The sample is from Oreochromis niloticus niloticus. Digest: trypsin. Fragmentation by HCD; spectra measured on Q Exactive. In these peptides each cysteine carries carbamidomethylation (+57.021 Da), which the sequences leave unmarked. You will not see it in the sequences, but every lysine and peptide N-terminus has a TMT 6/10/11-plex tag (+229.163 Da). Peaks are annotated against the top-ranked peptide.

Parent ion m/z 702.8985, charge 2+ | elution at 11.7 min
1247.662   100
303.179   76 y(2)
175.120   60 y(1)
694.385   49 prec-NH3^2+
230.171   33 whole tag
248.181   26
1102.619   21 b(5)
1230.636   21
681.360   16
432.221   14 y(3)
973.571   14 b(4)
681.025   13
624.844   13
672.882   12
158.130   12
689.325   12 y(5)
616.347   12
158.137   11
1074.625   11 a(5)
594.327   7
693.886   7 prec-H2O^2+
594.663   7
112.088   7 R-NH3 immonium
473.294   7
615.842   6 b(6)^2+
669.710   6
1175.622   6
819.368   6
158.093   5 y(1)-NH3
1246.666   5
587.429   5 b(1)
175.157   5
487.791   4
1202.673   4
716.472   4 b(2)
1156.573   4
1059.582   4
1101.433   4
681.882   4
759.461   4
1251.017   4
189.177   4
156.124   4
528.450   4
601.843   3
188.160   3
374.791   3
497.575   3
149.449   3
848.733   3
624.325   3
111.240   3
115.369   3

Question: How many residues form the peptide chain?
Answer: The peptide has 7 residues.

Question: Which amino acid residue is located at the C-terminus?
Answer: Arginine, symbol R.

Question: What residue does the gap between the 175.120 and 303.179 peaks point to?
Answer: Spacing 128.059 -> glutamine (Q), residue mass 128.059.

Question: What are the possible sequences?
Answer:
* KEQEEQR - 0.90

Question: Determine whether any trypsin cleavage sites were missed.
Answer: 1 missed, following K1.

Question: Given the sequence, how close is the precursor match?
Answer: Since the calculated m/z is 702.8960, the error works out to +3.6 ppm.

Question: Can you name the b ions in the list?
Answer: b1, b2, b4, b5 and b6.

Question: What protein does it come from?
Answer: Troponin T2d, cardiac (tnnt2d, I3JPV4), residues 115 to 121; number of other genes with the same peptide: 1.